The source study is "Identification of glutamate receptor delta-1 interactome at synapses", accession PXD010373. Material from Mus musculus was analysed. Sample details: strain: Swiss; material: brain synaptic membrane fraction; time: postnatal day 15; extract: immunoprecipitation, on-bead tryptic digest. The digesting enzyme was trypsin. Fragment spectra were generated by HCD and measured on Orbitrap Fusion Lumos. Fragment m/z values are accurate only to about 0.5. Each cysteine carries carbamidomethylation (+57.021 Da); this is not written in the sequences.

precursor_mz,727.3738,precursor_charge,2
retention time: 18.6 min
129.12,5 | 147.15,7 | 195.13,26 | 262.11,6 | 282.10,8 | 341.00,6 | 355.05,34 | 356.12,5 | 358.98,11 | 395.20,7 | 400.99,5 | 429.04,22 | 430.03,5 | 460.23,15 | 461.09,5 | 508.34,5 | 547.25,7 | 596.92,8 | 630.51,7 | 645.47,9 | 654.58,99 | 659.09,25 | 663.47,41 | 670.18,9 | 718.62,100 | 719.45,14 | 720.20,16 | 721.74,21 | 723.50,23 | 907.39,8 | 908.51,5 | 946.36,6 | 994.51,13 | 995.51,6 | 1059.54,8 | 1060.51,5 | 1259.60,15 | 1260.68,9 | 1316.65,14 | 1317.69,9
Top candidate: HGSILNRESPTDK, probability 99%
Modifications: none | Formula: C60H100N20O22 | Monoisotopic mass: 1452.7321 Da | Precursor error: +0.6 ppm | Cleavages seen: 9 of 12 | Organism: Mus musculus | Observed mass: 1452.733 Da
Peak assignments: 147.15 is y_1 | 262.11 is y_2 | 460.23 is y_4 | 547.25 is y_5 | 946.36 is y_8 | 1059.54 is y_9 | 1259.60 is y_11 | 630.51 is y_11 2+ | 1316.65 is y_12 | 659.09 is y_12 2+ | 195.13 is b_2 | 282.10 is b_3 | 395.20 is b_4 | 508.34 is b_5 | 907.39 is b_8 | 994.51 is b_9 | 596.92 is b_11 2+ | 654.58 is b_12 2+ | 129.12 is y_1-H2O | 645.47 is b_12-H2O 2+ | 718.62 is precursor-H2O 2+ | 461.09 is y_4 isotope | 908.51 is b_8 isotope | 995.51 is b_9 isotope | 1060.51 is y_9 isotope | 1260.68 is y_11 isotope | 1317.69 is y_12 isotope